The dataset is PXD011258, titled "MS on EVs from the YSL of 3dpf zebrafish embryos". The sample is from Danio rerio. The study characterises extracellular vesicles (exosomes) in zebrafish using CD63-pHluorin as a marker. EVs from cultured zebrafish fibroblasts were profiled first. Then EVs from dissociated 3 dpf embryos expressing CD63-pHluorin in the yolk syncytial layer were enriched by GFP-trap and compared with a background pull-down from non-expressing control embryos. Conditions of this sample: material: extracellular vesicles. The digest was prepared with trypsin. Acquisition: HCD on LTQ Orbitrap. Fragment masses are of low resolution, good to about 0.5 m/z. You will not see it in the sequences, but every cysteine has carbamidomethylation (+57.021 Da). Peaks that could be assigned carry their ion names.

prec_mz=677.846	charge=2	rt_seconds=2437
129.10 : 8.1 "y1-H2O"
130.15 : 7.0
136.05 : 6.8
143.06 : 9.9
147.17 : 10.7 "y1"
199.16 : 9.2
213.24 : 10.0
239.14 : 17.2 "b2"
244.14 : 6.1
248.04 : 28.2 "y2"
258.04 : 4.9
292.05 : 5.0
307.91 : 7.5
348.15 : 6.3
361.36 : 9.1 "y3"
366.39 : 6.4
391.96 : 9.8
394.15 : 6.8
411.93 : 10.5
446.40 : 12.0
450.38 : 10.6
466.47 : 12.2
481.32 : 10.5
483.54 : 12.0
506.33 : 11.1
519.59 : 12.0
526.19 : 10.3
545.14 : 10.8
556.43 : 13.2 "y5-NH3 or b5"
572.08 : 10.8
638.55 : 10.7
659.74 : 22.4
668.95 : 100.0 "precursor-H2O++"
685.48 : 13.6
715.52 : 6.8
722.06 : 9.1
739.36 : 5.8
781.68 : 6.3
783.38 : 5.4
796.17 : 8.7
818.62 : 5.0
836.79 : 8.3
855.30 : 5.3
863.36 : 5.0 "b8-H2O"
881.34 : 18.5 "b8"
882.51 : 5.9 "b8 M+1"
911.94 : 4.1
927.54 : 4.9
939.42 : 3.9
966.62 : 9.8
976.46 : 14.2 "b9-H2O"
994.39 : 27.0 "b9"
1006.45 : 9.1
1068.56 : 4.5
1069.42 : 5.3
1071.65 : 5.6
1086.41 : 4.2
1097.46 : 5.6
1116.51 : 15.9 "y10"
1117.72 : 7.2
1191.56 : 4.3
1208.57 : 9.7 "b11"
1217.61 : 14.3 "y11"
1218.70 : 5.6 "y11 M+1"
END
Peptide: HTDDSEPVILTK
Match confidence: firm
Mods: none
Intensity explained: 43%
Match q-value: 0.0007
Protein match: Family with sequence similarity 234 member A (fam234a, A0A8M1PZ20)